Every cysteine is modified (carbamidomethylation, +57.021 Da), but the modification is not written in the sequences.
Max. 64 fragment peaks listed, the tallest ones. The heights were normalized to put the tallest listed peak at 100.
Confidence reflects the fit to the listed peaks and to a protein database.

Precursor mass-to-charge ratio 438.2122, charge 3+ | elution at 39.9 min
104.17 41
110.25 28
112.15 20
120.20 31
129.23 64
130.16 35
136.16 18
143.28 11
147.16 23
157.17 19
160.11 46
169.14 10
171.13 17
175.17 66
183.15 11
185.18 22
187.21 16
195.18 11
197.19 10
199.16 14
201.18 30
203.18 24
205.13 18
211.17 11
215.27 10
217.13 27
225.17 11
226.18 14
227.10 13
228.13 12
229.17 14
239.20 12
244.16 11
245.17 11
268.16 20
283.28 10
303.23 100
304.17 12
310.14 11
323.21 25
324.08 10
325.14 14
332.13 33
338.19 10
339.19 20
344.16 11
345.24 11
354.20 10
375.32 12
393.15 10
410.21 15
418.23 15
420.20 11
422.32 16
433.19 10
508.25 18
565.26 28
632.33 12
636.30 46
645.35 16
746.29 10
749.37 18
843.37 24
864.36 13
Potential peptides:
1) MTTDDLAFDKR | 0.99
Mods: none
Formula: C55H89N15O20S
Mass error: +1.4 ppm
Explained intensity: 31%
Bond coverage: 7 of 10
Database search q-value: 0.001
Identified fragments: 104.17 is Imm-M; 120.20 is Imm-F; 175.17 is y_1; 303.23 is y_2; 339.19 is b_6++; 375.32 is y_6++; 418.23 is y_3; 433.19 is y_7++; 565.26 is y_4; 636.30 is y_5; 749.37 is y_6; 864.36 is y_7

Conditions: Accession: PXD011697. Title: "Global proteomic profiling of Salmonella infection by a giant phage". In terms of species, the sample is from Salmonella phage SPN3US. Proteins were proteolysed with trypsin. Measurements were performed with Orbitrap Fusion Lumos as the instrument. MS2 resolution: low (0.5 m/z tolerance).